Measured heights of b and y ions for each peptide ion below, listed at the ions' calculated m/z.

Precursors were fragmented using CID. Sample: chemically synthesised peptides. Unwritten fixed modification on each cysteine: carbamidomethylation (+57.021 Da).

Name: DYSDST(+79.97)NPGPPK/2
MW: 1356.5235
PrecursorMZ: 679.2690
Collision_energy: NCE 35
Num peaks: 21
244.166 80 y2
279.098 130 b2
341.218 549 y3
366.130 90 b3
398.240 50 y4
481.157 110 b4
495.293 999 y5
496.708 200 y9(2+)
540.224 519 y10(2+)
568.189 110 b5
609.336 200 y6
621.756 529 y11(2+)
749.203 30 b6
790.349 80 y7
863.245 190 b7
877.382 160 y8
992.408 190 y9
1017.320 160 b9
1079.441 360 y10
1114.372 20 b10
1211.425 20 b11

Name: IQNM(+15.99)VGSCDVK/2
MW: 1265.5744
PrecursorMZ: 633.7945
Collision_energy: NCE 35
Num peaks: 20
242.150 190 b2
246.181 130 y2
356.193 50 b3
361.208 80 y3
456.202 10 y8(2+)
503.228 110 b4
513.223 140 y9(2+)
521.239 110 y4
577.252 320 y10(2+)
602.297 320 b5
608.271 140 y5
659.318 20 b6
665.292 629 y6
746.350 30 b7
764.361 300 y7
906.381 30 b8
911.396 120 y8
1021.408 270 b9
1025.439 999 y9
1120.476 100 b10

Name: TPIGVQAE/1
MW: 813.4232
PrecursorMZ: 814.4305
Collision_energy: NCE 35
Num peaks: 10
312.192 71 b3
347.156 106 y3
369.213 411 b4
446.225 94 y4
468.282 999 b5
503.246 188 y5
596.340 681 b6
616.330 200 y6
667.377 928 b7
713.383 200 y7

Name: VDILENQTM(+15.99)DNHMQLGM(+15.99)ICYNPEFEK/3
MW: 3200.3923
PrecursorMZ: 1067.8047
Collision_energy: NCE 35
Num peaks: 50
325.163 20 y5(2+)
328.187 98 b3
423.224 137 y3
441.271 59 b4
543.732 59 y8(2+)
552.266 78 y4
570.313 157 b5
600.274 39 y9(2+)
649.319 744 y5
673.791 59 y10(2+)
684.356 137 b6
702.302 118 y11(2+)
713.817 39 b12(2+)
758.844 215 y12(2+)
763.362 450 y6
779.337 59 b13(2+)
812.415 176 b7
843.367 235 b14(2+)
888.394 59 y14(2+)
899.909 215 b15(2+)
913.463 98 b8
926.425 470 y7
928.419 294 b16(2+)
956.923 196 y15(2+)
1001.937 411 b17(2+)
1013.945 137 y16(2+)
1058.479 98 b18(2+)
1071.458 39 y17(2+)
1086.456 999 y8
1138.494 176 b19(2+)
1144.976 255 y18(2+)
1175.525 176 b10
1195.500 509 y19(2+)
1199.540 470 y9
1220.026 118 b20(2+)
1259.529 176 y20(2+)
1277.047 118 b21(2+)
1289.568 98 b11
1325.574 39 b22(2+)
1346.576 78 y10
1381.072 98 y22(2+)
1390.095 255 b23(2+)
1403.597 313 y11
1426.627 59 b12
1494.156 20 y24(2+)
1516.681 78 y12
1551.669 20 y25(2+)
1557.667 78 b13
1685.726 78 b14
1798.810 39 b15